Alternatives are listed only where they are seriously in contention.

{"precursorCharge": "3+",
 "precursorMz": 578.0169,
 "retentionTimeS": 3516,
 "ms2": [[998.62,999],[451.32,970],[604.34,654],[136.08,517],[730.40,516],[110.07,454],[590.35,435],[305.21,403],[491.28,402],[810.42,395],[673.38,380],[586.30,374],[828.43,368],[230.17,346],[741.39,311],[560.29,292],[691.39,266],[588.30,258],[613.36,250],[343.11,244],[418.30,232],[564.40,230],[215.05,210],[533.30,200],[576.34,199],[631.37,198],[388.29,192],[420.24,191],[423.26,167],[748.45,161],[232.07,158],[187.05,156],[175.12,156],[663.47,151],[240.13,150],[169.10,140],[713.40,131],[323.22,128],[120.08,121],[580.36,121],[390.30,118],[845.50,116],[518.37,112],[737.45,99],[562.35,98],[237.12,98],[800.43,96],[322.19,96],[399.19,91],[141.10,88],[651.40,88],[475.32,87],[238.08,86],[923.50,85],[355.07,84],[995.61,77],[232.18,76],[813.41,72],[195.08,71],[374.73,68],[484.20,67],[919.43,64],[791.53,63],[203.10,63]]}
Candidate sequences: {"[+304.2071]-NNAHSIQVLK[+304.2071]": "99%"}
Formula: C64[13C]14H132N18[15N]4O21; Calculated mass: 1731.0288 Da; Precursor error: +0.0 ppm; Backbone bonds with an ion: 8 of 9; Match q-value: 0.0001; Protein match: Guanine nucleotide-binding protein-like 3 (Gnl3, Q8CI11); Protein's organism: Mus musculus; Observed mass: 1731.029 Da; Order not shown by the fragments: N1-N2
Marked peaks: 110.07 = imm(H) | 305.21 = intact tag | 451.32 = y1 | 533.30 = b2 | 564.40 = y2 | 576.34 = a3 | 604.34 = b3 | 663.47 = y3 | 713.40 = a4 | 741.39 = b4 | 791.53 = y4 | 800.43 = a5 | 810.42 = b5-18 | 828.43 = b5 | 923.50 = b6-18

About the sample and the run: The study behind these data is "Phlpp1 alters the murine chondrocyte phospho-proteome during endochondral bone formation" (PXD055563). Sample source (organism): Mus musculus. Sample details: material: chondrocytes; extract: total protein (unenriched); fraction: 10. Proteolysis: trypsin. Source instrument: Orbitrap Fusion Lumos.